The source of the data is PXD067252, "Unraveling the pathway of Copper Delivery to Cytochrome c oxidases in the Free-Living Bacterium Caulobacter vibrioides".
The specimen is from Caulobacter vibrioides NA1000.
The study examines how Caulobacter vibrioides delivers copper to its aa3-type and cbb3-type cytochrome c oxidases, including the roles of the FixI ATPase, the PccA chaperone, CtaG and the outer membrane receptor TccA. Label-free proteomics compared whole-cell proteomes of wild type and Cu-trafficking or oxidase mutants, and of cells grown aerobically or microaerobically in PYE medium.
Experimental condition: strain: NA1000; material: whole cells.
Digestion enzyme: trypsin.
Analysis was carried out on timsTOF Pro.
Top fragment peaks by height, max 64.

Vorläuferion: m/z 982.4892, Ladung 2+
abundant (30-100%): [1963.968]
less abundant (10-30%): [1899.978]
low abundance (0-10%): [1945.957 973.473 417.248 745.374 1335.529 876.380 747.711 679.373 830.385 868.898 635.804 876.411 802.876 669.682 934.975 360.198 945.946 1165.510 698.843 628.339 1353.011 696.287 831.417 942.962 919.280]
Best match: LVM(ox)DGENTEVDKTVIER
ID confidence: high, 90%
Mods: oxidation on M3
Chemical formula: C81H138N22O32S
Error: +3.6 ppm
Bonds covered: 5 of 16
Organism: Caulobacter vibrioides
Residues the ladder does not order: L1-V2, G5-T8, E9-V14, I15-R17
Assignments: 360.198 [b3] | 417.248 [y3] | 745.374 [y13^2] | 802.876 [y14^2] | 876.380 [b8] | 876.411 [y15^2] | 973.473 [parent-18^2] | 1963.968 [parent]